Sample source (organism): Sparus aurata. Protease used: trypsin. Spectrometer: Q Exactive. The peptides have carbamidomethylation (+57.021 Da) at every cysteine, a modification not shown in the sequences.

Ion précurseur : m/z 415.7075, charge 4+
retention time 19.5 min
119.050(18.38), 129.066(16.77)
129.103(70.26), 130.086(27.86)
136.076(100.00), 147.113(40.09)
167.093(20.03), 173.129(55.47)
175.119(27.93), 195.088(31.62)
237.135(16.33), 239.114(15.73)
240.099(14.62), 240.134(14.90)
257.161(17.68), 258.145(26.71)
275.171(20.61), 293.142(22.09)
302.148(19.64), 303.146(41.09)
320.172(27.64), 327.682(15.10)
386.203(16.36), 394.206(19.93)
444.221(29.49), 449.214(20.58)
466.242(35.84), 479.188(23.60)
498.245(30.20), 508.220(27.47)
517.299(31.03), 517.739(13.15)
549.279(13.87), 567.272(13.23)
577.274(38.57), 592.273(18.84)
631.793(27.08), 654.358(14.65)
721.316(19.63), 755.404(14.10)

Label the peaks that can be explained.
147.113 (y1 +K), 275.171 (y2 +Q), 517.299 (y4 +LE), 654.358 (y5 +H), 327.682 (y5++), 755.404 (y6 +T), 320.172 (b2 +YR), 449.214 (b3 +E), 577.274 (b4 +Q), 129.103 (y1-H2O), 130.086 (y1-NH3), 257.161 (y2-H2O), 258.145 (y2-NH3), 386.203 (y3-H2O), 498.245 (y8-NH3++), 303.146 (b2-NH3), 549.279 (a4), 239.114 (int TH), 136.076 (Imm-Y)

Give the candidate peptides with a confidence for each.
1. YREQAQETHLEQK	0.99

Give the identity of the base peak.
m/z 136.076 is Imm-Y: the immonium ion of tyrosine.

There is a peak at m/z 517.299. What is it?
At m/z 517.299 the ion is y4, which denotes the last 4 residues (LEQK), charge 1+.